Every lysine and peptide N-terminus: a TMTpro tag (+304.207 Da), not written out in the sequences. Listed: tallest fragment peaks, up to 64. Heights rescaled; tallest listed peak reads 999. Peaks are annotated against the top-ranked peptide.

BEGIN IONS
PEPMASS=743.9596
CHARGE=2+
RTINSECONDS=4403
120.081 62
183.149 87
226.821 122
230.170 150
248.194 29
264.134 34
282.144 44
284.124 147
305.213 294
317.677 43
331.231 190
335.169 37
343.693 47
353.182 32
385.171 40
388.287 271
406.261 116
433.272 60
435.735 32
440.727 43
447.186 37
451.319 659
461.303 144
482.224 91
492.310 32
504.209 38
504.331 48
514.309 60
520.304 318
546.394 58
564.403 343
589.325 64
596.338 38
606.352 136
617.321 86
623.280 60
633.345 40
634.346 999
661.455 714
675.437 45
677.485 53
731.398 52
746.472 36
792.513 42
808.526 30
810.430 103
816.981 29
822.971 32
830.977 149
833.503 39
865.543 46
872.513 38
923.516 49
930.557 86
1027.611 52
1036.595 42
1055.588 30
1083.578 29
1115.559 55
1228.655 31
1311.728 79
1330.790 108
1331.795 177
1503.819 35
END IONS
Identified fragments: 451.319 = y1, 564.403 = y2, 677.485 = y3, 792.513 = y4, 433.272 = b1, 596.338 = b2, 810.430 = b4, 923.516 = b5, 1036.595 = b6, 546.394 = y2-H2O, 305.213 = tag ion
Putative peptide: QYVDLLK
Confidence: secure, 99%
Close rivals: none
Mods: only the fixed ones
Calculated monoisotopic mass: 1485.9052 Da
Share of listed intensity explained: 24%
Bond coverage: 6 of 6
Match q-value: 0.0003
Protein match: Adventurous gliding motility protein U (Bd0417, Q6MQP3)
Protein positions: 853-859
Organism: Bdellovibrio bacteriovorus
Neutral mass: 1485.905 Da
Stretches of unproven order: none

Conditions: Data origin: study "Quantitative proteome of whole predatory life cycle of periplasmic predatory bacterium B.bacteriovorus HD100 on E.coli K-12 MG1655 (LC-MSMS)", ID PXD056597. The analysed material came from Bdellovibrio bacteriovorus HD100. The sample: strain: HD100 and K-12 MG1655; material: cell pellet; genotype: wild type; medium: Ca/HEPES buffer. The proteins had been digested by trypsin. MS/MS acquired on Orbitrap Fusion Lumos.